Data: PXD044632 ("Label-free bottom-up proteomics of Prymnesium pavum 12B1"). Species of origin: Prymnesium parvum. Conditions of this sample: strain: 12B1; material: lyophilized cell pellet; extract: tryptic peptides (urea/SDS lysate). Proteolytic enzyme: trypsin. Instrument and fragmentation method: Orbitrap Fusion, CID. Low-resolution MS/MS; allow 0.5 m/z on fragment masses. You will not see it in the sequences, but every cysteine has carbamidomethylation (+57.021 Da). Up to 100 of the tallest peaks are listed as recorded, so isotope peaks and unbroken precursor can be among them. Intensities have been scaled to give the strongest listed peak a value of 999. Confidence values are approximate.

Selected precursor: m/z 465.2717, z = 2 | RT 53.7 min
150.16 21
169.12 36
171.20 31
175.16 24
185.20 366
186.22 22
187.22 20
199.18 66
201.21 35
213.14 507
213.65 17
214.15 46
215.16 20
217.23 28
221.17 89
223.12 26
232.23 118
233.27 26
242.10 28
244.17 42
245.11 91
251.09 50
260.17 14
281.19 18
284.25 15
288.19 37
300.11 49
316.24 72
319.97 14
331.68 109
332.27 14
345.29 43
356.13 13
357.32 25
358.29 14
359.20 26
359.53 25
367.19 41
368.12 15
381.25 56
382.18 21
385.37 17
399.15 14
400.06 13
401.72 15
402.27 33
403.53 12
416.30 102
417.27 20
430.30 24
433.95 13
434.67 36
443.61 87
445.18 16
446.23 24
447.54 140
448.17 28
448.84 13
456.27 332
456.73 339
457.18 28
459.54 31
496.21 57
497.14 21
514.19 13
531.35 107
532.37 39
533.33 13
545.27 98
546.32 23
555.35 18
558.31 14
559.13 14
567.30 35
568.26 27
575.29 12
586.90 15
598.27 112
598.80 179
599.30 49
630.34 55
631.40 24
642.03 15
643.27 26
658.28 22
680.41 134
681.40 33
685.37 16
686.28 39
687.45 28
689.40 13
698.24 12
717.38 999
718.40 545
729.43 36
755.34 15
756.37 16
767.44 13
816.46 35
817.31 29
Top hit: IVSVENLR
How sure: 0.99
Molecular formula: C40H72N12O13; Precursor error: -5.7 ppm; Intensity explained: 49%; Cleavages seen: 7 of 7; Protein: Phosphatidylinositol 3-kinase (AB1Y20_003170, A0AB34JDJ2); Taxon: Prymnesium parvum
Peaks accounted for: y1+ = 175.16, a2+ = 185.20, b2+ = 213.14, y2+ = 288.19, b3+ = 300.11, b4-H2O+ = 381.25, y3+ = 402.27, prec-H2O++ = 456.73, y4+ = 531.35, y4+ iso1 = 532.37, y5+ = 630.34, y5+ iso1 = 631.40, y6+ = 717.38, y6+ iso1 = 718.40, y7+ = 816.46